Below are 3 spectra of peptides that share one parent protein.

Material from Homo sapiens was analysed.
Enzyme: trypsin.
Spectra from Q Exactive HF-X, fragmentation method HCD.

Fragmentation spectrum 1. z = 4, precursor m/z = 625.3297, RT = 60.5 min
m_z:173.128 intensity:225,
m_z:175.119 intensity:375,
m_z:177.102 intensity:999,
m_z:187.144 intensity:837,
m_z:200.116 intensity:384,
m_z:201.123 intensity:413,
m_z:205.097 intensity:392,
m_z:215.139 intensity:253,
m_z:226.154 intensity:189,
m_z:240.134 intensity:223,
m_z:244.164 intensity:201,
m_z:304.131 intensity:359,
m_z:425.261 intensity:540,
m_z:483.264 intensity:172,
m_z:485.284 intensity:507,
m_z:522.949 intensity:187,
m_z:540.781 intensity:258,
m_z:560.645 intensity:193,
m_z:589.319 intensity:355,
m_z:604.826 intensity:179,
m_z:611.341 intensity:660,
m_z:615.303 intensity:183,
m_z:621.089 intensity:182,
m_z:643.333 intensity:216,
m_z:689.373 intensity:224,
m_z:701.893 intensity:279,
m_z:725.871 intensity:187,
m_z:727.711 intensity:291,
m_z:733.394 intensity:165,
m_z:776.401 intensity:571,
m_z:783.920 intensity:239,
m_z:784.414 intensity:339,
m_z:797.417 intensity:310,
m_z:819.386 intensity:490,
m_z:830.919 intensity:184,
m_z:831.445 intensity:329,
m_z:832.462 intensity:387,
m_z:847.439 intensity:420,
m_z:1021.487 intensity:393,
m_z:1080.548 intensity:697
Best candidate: GFLKEEDLTEKKPWWWHLR - 99%
Explained peaks:
175.119  y(1)+
425.261  y(3)+
611.341  y(4)+
797.417  y(5)+
1080.548  y(7)+
540.781  y(7)++
604.826  y(8)++
733.394  y(10)++
783.920  y(11)++
522.949  y(11)+++
560.645  y(12)+++
727.711  y(16)+++
205.097  b(2)+
819.386  b(7)+
177.102  a(2)+
187.144  internal LT-CO
215.139  internal LT
226.154  internal KP

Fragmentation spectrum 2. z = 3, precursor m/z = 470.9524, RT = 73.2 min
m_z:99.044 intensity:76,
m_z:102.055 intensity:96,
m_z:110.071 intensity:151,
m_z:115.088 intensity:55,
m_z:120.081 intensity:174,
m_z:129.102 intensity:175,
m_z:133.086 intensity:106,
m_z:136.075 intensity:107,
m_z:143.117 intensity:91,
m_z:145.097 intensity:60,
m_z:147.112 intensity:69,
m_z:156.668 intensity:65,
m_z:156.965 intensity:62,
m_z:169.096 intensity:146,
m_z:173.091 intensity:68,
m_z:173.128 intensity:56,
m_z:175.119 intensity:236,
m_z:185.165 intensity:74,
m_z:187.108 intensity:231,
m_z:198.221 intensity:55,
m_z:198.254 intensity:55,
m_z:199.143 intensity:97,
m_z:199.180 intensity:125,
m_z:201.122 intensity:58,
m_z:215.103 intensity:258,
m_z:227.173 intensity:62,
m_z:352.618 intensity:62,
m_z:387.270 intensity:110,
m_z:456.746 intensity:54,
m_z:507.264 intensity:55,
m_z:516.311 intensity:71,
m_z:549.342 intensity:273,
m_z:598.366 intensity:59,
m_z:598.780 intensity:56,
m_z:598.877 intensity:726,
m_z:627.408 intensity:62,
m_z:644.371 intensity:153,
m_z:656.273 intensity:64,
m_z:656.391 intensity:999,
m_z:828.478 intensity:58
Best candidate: VDVLRALGAEIVR - 99%
Explained peaks:
175.119  y(1)+
387.270  y(3)+
516.311  y(4)+
644.371  y(6)+
549.342  y(10)++
598.877  y(11)++
656.391  y(12)++
215.103  b(2)+
187.108  a(2)+
102.055  imm. E

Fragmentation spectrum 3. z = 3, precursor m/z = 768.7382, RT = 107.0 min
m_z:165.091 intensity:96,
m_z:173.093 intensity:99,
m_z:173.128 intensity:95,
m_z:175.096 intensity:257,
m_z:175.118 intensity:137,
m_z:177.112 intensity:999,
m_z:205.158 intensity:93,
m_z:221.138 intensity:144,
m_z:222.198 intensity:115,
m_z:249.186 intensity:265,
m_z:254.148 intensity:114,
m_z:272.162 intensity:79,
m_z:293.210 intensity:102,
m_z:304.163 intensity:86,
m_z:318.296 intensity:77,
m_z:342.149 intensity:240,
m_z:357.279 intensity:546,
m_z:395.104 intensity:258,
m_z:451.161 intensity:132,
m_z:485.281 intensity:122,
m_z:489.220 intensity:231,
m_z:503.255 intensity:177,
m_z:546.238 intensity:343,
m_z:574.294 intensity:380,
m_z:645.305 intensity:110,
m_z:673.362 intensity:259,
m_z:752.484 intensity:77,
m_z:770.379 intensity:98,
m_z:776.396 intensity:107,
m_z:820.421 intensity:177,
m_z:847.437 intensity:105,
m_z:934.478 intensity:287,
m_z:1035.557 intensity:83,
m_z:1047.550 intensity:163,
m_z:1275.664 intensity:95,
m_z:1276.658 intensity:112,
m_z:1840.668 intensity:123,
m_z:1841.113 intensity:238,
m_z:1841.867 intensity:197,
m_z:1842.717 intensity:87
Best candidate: (-17.03)-QMVFGVVTAIDLLNFVAAQER - 99%
Explained peaks:
175.118  y(1)+
304.163  y(2)+
503.255  y(4)+
574.294  y(5)+
673.362  y(6)+
820.421  y(7)+
934.478  y(8)+
1047.550  y(9)+
1275.664  y(11)+
342.149  b(3)+
489.220  b(4)+
546.238  b(5)+
645.305  b(6)+
254.148  internal VTA-H2O
272.162  internal VTA
1276.658  y(11)+ iso1

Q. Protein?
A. Cystathionine beta-synthase (CBS, P35520).

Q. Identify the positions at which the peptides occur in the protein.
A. VDVLRALGAEIVR (178-190), GFLKEEDLTEKKPWWWHLR (395-413), QMVFGVVTAIDLLNFVAAQER (528-548).

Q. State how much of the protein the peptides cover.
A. Coverage 10% (53/551 residues).